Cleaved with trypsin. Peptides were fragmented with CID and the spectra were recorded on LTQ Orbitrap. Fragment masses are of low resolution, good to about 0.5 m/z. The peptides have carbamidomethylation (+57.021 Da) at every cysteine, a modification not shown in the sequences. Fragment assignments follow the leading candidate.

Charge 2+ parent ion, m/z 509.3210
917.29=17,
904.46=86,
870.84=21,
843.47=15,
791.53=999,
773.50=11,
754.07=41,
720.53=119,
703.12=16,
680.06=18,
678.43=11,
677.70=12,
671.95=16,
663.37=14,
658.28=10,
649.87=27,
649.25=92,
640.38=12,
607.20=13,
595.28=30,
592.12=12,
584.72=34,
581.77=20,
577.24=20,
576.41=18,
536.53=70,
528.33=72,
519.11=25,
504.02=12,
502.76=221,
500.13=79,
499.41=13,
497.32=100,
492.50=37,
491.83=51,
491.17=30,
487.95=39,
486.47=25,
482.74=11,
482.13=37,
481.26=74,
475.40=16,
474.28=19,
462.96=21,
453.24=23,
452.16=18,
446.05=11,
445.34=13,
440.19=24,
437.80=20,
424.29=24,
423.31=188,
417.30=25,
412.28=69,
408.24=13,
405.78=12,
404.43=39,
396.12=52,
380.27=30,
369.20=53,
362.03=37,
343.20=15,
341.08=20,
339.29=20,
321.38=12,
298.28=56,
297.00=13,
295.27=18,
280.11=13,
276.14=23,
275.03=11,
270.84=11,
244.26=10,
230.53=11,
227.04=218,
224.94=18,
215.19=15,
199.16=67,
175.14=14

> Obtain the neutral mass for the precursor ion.
The m/z less the proton mass (1.00728), all multiplied by 2, is 1016.627 Da.

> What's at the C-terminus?
That is lysine (K).

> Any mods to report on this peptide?
None to report.

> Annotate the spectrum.
276.14 is y2 | 423.31 is y3 | 649.25 is y5 | 720.53 is y6 | 791.53 is y7 | 904.46 is y8 | 227.04 is b2 | 298.28 is b3 | 369.20 is b4 | 595.28 is b6 | 199.16 is a2 | 424.29 is y3+i

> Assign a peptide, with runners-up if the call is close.
1. ILAAILFEK, 99%